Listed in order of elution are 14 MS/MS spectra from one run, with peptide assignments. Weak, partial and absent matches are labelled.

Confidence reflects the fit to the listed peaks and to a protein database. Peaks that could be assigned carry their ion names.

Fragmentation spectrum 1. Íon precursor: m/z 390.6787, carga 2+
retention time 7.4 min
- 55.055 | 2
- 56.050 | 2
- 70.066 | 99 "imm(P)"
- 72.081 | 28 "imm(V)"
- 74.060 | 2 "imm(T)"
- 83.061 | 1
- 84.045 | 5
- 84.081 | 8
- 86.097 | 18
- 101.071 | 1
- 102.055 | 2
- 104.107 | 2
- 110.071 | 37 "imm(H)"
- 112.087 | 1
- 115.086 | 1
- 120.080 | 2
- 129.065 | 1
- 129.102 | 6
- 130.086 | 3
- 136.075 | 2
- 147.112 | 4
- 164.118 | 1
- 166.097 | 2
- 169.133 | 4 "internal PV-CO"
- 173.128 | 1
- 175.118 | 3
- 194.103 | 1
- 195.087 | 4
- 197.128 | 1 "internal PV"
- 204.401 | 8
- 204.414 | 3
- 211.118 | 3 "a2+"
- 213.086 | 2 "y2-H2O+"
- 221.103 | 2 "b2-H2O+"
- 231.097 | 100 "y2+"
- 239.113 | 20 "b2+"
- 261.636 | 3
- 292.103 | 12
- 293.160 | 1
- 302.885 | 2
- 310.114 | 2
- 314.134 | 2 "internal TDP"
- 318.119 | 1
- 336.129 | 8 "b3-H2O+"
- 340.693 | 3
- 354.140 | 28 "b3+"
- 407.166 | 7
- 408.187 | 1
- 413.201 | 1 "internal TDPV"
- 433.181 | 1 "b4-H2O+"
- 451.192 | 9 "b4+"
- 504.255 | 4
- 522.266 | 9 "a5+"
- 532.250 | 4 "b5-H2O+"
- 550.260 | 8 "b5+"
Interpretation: HTDPVPD [0.85]; or something else [0.15]
Chemical formula: C33H49N9O13
Explained intensity: 75%
Neutral mass: 779.343 Da
Cleavage: one end was not made by the enzyme

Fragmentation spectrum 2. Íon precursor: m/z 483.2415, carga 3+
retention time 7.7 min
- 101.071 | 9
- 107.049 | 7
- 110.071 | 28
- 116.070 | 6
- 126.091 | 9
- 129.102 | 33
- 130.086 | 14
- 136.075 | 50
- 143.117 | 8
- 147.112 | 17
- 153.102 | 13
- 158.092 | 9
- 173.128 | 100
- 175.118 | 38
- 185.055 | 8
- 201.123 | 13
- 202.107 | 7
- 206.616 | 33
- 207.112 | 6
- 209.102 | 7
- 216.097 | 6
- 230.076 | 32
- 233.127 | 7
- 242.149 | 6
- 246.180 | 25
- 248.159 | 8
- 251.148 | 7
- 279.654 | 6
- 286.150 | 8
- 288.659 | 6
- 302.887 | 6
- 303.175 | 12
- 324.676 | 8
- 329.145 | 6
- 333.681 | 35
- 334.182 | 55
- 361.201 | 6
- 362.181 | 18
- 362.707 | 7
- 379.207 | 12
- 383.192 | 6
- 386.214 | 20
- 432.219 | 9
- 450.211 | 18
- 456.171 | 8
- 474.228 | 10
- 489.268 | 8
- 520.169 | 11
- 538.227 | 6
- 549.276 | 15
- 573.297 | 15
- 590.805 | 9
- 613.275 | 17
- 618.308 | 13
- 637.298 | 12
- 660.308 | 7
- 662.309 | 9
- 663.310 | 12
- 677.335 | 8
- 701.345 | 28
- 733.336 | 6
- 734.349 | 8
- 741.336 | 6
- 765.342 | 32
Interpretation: no confident match
Neutral mass: 1446.703 Da

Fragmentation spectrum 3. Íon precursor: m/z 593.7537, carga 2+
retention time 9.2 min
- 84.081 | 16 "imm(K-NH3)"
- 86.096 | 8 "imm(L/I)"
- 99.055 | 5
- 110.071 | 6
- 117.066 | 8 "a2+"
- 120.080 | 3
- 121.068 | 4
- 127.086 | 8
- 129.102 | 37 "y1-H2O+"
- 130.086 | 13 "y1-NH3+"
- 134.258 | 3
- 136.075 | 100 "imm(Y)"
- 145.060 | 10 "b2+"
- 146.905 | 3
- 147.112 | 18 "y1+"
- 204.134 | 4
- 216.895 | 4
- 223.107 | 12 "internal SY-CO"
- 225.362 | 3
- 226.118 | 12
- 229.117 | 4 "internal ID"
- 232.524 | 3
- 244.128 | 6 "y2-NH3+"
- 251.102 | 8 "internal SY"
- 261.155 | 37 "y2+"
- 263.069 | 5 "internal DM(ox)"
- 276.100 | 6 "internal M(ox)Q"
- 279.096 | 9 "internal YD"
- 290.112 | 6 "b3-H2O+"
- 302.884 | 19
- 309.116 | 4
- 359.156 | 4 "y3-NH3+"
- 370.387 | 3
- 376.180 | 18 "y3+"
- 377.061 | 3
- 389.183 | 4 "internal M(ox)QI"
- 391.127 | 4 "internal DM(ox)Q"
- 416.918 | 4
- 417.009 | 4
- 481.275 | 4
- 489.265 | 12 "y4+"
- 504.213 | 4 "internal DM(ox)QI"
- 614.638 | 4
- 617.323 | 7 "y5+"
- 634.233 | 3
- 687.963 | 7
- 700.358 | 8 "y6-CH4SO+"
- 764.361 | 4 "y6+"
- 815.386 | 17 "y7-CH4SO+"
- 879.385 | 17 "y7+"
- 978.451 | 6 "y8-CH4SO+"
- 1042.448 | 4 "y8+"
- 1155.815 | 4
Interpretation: GSYDM(ox)QIDNK [0.99]
Chemical formula: C48H75N13O20S
Explained intensity: 78%
Neutral mass: 1185.493 Da
Cleavage: one end was not made by the enzyme

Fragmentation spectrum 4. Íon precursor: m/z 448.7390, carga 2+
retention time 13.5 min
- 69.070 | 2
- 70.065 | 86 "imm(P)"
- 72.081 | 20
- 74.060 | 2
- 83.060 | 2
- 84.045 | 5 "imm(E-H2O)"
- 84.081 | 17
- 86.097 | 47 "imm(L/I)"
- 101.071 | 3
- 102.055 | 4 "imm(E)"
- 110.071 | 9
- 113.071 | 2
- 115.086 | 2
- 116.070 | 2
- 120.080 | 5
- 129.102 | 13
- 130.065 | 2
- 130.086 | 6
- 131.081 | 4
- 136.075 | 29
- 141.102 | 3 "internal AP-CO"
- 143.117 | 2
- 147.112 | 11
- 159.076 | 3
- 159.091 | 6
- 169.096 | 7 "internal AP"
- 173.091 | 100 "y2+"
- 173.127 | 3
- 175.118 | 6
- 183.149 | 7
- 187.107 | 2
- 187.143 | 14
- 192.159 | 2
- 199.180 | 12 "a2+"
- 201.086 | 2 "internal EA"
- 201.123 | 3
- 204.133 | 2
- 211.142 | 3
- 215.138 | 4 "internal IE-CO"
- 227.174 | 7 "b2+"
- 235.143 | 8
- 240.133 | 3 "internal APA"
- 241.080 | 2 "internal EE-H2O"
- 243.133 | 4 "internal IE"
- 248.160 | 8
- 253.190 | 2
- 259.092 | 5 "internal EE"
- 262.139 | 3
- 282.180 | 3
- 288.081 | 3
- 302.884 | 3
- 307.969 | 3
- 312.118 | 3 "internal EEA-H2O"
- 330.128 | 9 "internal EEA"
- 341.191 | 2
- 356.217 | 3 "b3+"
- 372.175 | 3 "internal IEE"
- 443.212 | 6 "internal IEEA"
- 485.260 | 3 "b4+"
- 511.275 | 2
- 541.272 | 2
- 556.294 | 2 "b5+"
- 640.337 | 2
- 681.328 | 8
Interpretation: IIEEAPAPG [0.95]
Chemical formula: C40H65N9O14
Explained intensity: 58%
Neutral mass: 895.463 Da
Cleavage: one end was not made by the enzyme

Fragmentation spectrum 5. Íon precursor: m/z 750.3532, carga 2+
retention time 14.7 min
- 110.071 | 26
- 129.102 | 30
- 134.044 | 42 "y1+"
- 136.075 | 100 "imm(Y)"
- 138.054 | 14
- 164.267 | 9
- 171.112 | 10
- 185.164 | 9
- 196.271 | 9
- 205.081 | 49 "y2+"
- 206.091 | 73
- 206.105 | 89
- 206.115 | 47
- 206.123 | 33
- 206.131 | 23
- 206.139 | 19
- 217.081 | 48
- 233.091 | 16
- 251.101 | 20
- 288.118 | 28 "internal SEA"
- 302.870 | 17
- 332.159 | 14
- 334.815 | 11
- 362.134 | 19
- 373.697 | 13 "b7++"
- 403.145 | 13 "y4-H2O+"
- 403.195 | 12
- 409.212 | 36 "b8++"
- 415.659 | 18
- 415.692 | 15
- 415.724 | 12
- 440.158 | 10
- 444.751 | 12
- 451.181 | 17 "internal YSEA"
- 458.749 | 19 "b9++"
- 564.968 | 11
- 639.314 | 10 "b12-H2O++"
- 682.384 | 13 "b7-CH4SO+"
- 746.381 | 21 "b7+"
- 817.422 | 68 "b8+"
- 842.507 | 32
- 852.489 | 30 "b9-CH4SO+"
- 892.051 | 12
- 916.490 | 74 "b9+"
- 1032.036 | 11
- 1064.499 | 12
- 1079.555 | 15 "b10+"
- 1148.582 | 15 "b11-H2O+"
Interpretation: KM(ox)GVQSVAVYSEAD [0.80]; or something else [0.20]
Neutral mass: 1498.692 Da

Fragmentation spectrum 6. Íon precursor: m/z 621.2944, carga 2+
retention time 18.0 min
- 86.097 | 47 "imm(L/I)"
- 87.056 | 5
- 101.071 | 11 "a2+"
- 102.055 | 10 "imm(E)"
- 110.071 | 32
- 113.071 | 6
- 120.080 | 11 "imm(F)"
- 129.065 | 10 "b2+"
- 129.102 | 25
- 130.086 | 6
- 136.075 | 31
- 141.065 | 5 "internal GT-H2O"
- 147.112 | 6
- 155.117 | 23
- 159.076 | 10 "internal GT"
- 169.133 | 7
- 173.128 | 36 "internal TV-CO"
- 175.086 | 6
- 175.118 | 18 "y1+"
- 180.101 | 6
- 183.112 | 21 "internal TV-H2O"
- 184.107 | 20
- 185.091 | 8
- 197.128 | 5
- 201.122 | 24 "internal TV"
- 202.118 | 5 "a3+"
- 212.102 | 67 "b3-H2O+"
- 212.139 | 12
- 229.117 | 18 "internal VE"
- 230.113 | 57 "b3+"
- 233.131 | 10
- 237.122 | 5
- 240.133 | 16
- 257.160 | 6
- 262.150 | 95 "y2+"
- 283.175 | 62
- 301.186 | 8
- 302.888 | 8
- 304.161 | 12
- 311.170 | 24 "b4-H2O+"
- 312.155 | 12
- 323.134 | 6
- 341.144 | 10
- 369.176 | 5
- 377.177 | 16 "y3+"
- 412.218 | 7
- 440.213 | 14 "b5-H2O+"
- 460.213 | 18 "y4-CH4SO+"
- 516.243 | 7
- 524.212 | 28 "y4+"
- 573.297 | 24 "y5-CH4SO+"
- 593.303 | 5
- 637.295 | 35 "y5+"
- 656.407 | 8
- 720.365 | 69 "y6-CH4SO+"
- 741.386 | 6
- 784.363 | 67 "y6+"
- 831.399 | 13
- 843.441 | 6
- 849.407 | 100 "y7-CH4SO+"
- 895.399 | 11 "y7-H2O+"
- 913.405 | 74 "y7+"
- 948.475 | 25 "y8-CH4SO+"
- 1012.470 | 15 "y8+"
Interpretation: AGTVEFIM(ox)DSR [0.99]
Chemical formula: C52H84N14O19S
Explained intensity: 70%
Neutral mass: 1240.574 Da
Cleavage: one end was not made by the enzyme

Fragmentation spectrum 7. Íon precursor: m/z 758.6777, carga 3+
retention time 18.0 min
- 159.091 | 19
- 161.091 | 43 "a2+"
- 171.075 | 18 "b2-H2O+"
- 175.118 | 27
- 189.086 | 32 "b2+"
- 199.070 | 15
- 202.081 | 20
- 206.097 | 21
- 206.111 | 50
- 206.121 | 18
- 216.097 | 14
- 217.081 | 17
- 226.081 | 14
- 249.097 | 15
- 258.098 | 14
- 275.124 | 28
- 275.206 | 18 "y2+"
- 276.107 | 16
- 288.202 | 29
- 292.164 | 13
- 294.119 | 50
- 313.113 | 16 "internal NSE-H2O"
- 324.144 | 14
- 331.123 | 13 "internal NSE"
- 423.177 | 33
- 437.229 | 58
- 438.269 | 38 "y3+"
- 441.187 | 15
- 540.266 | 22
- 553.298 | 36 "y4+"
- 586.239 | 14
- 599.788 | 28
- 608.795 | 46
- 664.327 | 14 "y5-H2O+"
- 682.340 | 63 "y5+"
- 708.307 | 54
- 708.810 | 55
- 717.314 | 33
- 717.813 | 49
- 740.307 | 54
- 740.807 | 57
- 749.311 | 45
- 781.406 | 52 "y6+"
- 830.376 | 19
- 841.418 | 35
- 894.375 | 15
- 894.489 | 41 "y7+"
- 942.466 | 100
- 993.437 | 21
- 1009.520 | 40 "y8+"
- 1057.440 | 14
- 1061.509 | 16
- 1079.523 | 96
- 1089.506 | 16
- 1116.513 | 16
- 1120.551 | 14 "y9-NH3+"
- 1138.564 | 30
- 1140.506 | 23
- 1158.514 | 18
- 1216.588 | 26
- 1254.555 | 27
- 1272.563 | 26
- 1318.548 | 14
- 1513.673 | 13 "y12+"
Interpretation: TSQNSELN(deam)NM(ox)QDLVEDYKK with an M+1 precursor [0.40]; or TSQNSELNNM(ox)Q(deam)DLVEDYKK with an M+1 precursor [0.40]; or something else [0.20]
Neutral mass: 2273.011 Da (M+1 peak)

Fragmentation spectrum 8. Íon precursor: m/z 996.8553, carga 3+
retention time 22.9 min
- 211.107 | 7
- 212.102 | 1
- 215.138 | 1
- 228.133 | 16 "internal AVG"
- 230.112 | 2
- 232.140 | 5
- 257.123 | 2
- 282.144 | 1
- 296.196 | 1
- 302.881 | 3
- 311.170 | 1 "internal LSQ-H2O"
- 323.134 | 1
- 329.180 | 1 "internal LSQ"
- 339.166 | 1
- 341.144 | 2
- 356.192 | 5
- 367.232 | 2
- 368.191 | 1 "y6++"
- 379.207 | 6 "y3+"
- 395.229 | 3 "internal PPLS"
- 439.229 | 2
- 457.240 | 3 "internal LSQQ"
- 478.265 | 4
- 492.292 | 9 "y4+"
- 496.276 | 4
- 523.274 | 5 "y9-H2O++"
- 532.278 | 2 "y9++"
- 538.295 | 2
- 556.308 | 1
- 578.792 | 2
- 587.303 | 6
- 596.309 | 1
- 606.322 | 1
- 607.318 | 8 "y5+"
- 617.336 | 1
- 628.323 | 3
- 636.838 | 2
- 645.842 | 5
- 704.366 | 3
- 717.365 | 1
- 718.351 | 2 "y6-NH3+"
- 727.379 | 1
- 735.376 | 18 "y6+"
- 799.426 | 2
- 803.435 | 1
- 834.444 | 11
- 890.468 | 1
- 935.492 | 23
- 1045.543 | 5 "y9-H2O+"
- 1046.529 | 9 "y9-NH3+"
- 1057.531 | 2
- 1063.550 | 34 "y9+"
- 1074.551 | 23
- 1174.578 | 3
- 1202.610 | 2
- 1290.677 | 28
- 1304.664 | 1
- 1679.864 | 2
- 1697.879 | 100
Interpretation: VSHSVAWAVGEN(deam)GIPLIPPLSQQN(deam)IGFR [0.45]; or something else [0.55]
Neutral mass: 2987.544 Da

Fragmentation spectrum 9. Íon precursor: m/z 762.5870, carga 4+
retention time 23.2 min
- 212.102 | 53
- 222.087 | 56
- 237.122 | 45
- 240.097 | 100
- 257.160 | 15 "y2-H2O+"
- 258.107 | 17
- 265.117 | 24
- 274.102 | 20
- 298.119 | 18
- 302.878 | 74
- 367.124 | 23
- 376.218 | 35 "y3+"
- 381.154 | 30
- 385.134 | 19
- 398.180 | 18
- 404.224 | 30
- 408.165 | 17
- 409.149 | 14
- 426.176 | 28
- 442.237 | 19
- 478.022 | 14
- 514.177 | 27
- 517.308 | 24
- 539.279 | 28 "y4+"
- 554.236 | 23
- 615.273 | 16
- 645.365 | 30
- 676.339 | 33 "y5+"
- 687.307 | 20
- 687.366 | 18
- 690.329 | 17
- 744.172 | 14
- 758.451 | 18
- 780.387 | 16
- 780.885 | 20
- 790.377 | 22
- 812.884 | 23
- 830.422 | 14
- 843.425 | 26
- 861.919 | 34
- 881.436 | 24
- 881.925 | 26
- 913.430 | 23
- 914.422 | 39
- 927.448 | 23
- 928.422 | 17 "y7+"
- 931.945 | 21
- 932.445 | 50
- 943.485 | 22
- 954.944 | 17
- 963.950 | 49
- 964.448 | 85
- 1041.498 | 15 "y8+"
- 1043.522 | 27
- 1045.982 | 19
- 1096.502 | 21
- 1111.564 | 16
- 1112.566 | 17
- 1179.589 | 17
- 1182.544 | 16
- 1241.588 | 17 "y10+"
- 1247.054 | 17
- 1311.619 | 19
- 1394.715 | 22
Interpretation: SRWQEGN(deam)VFSC(cam)SVMHEALHN(deam)HYTQK [0.25]; or SRWQ(deam)EGNVFSC(cam)SVMHEALHN(deam)HYTQK [0.15]; or SRWQEGN(deam)VFSC(cam)SVMHEALHNHYTQK with an M+1 precursor [0.10]; or SRWQ(deam)EGN(deam)VFSC(cam)SVMHEALHNHYTQK [0.05]; or something else [0.45]
Neutral mass: 3046.319 Da

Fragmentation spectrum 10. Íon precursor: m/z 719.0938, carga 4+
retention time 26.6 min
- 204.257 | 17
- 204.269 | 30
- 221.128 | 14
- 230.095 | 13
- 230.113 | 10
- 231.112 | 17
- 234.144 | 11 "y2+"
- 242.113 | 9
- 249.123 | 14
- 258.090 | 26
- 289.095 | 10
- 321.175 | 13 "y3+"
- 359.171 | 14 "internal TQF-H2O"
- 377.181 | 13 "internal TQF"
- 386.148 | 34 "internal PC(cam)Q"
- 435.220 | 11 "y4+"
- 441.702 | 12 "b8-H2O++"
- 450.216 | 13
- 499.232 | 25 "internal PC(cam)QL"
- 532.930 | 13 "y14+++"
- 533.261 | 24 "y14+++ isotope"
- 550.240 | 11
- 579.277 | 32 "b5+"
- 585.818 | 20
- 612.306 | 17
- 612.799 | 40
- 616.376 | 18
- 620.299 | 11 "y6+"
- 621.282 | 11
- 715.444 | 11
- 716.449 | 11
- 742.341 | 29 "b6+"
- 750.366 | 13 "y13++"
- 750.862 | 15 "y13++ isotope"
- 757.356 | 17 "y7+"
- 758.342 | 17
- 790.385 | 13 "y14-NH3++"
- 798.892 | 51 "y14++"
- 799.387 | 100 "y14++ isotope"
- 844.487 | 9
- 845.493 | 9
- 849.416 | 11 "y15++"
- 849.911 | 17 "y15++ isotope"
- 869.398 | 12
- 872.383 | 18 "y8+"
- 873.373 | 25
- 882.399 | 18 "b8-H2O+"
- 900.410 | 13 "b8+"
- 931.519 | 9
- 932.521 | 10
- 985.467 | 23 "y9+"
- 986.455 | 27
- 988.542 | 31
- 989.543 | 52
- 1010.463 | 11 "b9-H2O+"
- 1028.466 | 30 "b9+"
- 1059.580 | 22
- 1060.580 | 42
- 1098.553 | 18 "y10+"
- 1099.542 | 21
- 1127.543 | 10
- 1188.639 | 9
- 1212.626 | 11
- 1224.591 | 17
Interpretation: KYESAYGTQFTPC(cam)QLLLDHANNSSK with an M+1 precursor [0.80]; or KYESAYGTQFTPC(cam)QLLLDHAN(deam)NSSK [0.05]
Neutral mass: 2872.346 Da (M+1 peak)

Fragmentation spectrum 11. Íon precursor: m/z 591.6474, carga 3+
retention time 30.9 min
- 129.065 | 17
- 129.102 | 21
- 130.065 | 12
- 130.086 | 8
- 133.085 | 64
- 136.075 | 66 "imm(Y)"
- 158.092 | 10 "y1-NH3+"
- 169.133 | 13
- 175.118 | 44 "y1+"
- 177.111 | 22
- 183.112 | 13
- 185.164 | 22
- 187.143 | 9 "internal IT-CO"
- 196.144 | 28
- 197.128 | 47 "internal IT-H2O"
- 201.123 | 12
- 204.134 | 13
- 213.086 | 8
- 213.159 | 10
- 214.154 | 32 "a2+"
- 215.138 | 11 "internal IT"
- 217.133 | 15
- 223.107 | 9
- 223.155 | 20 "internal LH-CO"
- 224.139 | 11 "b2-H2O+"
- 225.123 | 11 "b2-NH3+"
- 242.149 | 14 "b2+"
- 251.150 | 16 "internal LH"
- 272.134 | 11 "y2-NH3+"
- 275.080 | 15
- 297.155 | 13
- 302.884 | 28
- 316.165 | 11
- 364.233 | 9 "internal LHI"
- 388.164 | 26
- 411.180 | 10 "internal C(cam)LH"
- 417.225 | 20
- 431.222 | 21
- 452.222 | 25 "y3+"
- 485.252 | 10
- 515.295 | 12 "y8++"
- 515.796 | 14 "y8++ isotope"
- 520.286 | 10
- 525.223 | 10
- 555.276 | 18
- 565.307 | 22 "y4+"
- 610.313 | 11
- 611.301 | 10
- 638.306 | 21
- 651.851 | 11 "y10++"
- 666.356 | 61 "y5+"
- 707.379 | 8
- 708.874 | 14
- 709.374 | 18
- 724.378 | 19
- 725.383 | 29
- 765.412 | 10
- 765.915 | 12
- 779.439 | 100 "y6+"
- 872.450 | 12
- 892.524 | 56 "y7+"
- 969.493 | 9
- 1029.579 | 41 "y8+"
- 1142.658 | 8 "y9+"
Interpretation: QLLN(deam)C(cam)LHIITLYNR with an M+1 precursor [0.85]; or something else [0.15]
Chemical formula: C79H130N22O22S
Explained intensity: 51%
Neutral mass: 1771.920 Da (M+1 peak)

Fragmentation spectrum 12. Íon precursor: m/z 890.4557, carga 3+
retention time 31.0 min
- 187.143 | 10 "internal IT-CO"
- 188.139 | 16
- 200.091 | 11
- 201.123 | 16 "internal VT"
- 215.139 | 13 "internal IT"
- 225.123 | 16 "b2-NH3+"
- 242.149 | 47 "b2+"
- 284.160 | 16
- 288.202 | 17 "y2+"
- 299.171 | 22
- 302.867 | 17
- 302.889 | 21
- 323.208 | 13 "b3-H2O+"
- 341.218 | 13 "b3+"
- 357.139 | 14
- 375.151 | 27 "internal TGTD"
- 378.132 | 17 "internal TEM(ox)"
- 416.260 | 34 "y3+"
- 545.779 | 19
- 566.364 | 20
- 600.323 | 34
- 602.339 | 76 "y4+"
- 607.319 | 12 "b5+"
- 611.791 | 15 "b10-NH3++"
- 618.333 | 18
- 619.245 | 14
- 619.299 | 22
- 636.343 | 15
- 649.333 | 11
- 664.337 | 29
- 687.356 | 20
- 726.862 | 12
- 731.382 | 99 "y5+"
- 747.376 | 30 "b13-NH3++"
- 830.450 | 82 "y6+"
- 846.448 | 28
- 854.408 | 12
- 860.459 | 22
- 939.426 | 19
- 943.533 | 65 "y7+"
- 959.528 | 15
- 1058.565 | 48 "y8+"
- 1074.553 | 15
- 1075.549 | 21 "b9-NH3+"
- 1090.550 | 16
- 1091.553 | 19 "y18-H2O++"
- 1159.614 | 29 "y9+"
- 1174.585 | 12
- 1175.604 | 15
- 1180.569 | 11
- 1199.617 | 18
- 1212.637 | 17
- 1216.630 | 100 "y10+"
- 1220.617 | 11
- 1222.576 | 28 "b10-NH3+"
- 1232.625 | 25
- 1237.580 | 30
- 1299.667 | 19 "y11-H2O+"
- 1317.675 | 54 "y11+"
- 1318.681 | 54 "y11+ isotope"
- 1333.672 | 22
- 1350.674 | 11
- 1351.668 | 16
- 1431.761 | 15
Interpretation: LQVEHRVTEM(ox)ITGTDLVEWQLR [0.75]; or something else [0.25]
Neutral mass: 2668.345 Da

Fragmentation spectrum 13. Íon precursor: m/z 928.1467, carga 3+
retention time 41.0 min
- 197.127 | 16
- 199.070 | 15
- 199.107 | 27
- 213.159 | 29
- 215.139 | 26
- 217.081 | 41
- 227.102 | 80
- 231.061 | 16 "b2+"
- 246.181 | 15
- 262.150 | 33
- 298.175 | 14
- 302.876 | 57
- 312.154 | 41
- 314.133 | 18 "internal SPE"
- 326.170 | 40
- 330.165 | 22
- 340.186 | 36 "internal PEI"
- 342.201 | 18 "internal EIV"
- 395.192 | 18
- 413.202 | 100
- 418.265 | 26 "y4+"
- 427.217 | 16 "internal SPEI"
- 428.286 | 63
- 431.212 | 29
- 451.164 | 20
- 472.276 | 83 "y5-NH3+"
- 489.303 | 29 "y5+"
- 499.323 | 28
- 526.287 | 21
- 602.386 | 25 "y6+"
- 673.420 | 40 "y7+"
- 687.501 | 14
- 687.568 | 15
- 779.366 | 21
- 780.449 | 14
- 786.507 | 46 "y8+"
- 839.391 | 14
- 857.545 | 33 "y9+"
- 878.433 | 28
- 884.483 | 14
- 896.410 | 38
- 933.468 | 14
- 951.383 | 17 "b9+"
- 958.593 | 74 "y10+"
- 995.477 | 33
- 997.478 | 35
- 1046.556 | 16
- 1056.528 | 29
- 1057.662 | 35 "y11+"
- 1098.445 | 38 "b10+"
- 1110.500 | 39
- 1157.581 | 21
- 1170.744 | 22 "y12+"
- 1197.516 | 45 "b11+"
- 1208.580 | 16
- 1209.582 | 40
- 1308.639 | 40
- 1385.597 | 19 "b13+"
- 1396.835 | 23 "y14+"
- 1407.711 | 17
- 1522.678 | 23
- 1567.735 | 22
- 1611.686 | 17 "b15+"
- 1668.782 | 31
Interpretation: N(deam)DANPETHAFVTSPEIVTALAIAGTLK with an M+1 precursor [0.85]; or NDAN(deam)PETHAFVTSPEIVTALAIAGTLK with an M+1 precursor [0.05]
Chemical formula: C123H197N31O42
Explained intensity: 35%
Neutral mass: 2781.418 Da (M+1 peak)

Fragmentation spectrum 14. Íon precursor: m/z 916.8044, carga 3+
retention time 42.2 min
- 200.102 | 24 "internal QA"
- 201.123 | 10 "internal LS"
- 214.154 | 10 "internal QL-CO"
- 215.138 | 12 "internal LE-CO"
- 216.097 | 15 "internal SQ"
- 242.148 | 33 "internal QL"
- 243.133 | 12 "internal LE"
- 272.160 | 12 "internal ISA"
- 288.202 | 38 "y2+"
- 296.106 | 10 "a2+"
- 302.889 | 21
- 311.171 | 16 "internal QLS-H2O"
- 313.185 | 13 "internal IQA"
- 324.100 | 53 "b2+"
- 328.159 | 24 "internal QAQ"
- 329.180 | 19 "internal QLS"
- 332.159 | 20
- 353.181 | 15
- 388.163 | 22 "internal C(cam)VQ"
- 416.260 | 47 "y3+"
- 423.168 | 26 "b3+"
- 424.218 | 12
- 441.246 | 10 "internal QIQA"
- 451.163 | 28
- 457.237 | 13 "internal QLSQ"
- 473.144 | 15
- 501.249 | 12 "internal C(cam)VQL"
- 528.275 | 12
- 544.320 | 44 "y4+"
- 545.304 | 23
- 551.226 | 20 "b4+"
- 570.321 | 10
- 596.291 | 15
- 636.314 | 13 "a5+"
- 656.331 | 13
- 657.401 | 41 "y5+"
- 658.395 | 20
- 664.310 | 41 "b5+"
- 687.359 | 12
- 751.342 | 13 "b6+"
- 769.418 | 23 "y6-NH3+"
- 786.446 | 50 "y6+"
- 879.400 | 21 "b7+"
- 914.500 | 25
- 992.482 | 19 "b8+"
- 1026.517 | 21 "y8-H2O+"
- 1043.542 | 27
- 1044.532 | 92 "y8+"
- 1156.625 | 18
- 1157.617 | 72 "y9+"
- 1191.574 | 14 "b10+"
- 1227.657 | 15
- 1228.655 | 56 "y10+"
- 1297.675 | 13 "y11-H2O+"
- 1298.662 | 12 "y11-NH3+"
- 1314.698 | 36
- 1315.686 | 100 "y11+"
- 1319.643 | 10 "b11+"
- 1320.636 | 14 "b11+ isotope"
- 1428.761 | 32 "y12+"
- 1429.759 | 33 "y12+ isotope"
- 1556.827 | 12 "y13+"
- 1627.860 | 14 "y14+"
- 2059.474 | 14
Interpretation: YC(cam)VQLSQIQAQISALEEQ(deam)LQQIR with an M+1 precursor [0.90]
Chemical formula: C118H195N33O40S
Explained intensity: 77%
Neutral mass: 2747.391 Da (M+1 peak)

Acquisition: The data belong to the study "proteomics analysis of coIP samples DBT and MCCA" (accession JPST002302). The sample analysed here came from Mus musculus. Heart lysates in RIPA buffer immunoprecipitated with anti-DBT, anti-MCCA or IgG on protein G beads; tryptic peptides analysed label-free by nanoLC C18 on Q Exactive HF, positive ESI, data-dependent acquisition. Sample details: genotype: wild type; treatment: anti-MCCA antibody pull-down. The sample was digested using trypsin. The fragments were produced by HCD.